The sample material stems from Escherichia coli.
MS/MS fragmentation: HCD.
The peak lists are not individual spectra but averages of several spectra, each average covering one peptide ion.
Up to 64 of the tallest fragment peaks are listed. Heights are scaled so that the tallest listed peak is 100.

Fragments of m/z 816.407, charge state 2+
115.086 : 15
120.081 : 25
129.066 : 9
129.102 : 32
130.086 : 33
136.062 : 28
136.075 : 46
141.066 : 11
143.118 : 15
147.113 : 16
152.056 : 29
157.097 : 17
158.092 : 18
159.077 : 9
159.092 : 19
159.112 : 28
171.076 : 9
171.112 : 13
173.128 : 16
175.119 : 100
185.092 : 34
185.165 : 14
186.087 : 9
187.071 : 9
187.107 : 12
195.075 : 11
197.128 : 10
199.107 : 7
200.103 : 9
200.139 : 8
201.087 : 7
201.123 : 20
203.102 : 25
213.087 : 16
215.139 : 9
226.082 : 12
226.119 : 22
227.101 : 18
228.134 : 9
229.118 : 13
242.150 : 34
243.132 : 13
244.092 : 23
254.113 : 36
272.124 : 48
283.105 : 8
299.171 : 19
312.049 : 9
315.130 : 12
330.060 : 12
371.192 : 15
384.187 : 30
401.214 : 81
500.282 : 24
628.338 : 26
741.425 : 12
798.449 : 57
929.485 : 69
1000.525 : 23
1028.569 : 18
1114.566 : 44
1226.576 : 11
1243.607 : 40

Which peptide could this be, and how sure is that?
TTSVENAMGIQVPER
Conf.: 0.99

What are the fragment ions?
* 175.119 = y(1) +R
* 401.214 = y(3) +PE
* 500.282 = y(4) +V
* 628.338 = y(5) +Q
* 741.425 = y(6) +I
* 798.449 = y(7) +G
* 929.485 = y(8) +M
* 1000.525 = y(9) +A
* 1114.566 = y(10) +N
* 1243.607 = y(11) +E
* 203.102 = b(2) +TT
* 158.092 = y(1)-NH3
* 384.187 = y(3)-NH3
* 1226.576 = y(11)-NH3
* 185.092 = b(2)-H2O
* 272.124 = b(3)-H2O
* 371.192 = b(4)-H2O
* 143.118 = internal-GI-CO
* 159.112 = internal-SV-CO
* 171.112 = internal-GI
* 186.087 = internal-NA
* 187.107 = internal-SV
* 197.128 = internal-VP
* 199.107 = internal-PE-CO
* 200.139 = internal-QV-CO
* 201.123 = internal-VE-CO
* 226.082 = internal-EN-H2O
* 227.101 = internal-PE
* 228.134 = internal-QV
* 229.118 = internal-VE
* 242.150 = internal-IQ
* 244.092 = internal-EN
* 299.171 = internal-GIQ
* 315.130 = internal-ENA

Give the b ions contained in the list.
b2.

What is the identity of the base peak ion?
Peak at m/z 175.119, assigned y(1): the last residue (R), charge 1+.